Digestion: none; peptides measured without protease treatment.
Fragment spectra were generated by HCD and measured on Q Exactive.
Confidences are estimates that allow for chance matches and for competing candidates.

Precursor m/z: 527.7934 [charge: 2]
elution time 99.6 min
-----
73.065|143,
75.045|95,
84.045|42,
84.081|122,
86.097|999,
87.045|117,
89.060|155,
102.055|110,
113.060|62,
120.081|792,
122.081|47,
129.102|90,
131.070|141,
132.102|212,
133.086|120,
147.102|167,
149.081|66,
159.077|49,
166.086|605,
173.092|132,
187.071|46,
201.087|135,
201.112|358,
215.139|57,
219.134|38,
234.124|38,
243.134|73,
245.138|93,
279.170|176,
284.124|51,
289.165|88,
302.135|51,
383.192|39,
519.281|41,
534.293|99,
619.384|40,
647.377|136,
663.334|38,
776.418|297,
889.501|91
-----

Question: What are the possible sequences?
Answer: KEYLIELF
Reliability: almost certain, 99%
Competing matches: -

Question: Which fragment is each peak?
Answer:
84.045 imm E-H2O
84.081 imm K-NH3
86.097 imm L/I
102.055 imm E
120.081 imm F
166.086 y_1
215.139 IE-CO internal
243.134 IE internal
279.170 y_2
519.281 parent-NH3 2+
534.293 b_4
619.384 a_5
647.377 b_5
776.418 b_6
889.501 b_7

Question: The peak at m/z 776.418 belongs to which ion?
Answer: That peak, m/z 776.418, is b_6: the first 6 residues (KEYLIE), charge 1+.